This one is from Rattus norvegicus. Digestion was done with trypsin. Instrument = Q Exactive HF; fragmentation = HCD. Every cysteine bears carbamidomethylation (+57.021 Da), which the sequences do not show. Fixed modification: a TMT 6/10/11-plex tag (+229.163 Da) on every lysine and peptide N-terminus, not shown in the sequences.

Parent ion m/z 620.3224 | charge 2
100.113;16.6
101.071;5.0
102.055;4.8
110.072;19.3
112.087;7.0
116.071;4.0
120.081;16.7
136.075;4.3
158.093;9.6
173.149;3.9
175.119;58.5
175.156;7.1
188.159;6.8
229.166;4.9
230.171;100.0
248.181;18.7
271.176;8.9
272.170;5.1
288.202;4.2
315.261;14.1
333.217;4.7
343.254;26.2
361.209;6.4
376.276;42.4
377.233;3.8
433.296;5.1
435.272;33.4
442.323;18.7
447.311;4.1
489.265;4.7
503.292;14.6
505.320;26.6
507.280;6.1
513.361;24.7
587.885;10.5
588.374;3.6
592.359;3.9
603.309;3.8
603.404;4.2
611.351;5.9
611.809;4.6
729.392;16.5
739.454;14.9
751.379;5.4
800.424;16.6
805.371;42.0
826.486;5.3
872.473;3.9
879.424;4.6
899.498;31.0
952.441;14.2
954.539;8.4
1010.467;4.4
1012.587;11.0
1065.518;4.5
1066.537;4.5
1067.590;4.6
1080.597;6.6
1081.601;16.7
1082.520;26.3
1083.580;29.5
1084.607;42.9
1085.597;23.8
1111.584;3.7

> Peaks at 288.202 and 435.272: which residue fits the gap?
For a gap of 147.070, the match is phenylalanine (F), with residue mass 147.068.

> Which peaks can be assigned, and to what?
175.12,y1 +R
288.20,y2 +L
435.27,y3 +F
751.38,y6 +NSD
879.42,y7 +Q
361.21,b1 +M
489.27,b2 +Q
603.31,b3 +N
805.37,b5 +SD
952.44,b6 +F
1065.52,b7 +L
158.09,y1-NH3
271.18,y2-NH3
333.22,a1
611.81,prec-NH3^2+
101.07,imm(Q)
112.09,imm(R-NH3)
120.08,imm(F)
230.17,intact tag

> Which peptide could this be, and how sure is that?
1) MQNSDFLR | secure